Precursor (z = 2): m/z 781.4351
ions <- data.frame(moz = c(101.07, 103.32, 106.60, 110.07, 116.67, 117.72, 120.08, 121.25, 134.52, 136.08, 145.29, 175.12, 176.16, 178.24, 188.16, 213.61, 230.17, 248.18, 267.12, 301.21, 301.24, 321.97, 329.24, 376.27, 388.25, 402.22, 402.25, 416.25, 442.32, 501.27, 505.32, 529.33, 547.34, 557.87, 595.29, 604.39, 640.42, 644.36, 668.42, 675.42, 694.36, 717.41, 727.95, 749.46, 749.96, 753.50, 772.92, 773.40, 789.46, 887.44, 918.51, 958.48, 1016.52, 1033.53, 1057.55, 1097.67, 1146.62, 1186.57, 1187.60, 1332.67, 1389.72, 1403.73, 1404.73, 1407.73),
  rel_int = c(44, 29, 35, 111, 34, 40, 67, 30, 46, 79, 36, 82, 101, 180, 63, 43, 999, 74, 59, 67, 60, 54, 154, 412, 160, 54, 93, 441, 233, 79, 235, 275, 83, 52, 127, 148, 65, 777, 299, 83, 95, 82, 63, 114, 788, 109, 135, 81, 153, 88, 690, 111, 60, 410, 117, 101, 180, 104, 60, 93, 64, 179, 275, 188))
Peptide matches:
#1 [+229.1629]-WLN[+0.9840]ENAVEK[+229.1629], very high
Formula: C65[13C]8H114N14[15N]2O21
Monoisotopic mass: 1560.8554 Da
Error: +0.2 ppm
Matched intensity: 53%
Backbone bonds with an ion: 8 of 8
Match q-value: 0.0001
Source protein: S-adenosyl-L-homocysteine hydrolase NAD binding domain-containing protein (AHCY, A0ABI7Z0G6)
Position in protein: 318-326
Taxon: Felis catus
Stretches of unproven order: none
Peak annotations: tag ion at 230.17, b3 at 644.36, y6 at 918.51, b1 at 416.25, y1 at 376.27, y7 at 1033.53, b2 at 529.33, y2 at 505.32, y8 at 1146.62, a1 at 388.25, y5 at 789.46, y3 at 604.39, p-NH3^2+ at 772.92, b7 at 1057.55, b6 at 958.48, b5 at 887.44, y4 at 675.42, b4 at 773.40, y7-NH3 at 1016.52

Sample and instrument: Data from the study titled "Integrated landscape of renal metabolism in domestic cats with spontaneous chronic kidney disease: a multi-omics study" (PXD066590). The analysed material came from Felis catus. Sample details: material: kidney cortex. Proteins were cut into peptides with trypsin. Note that the instrument was Orbitrap Fusion Lumos.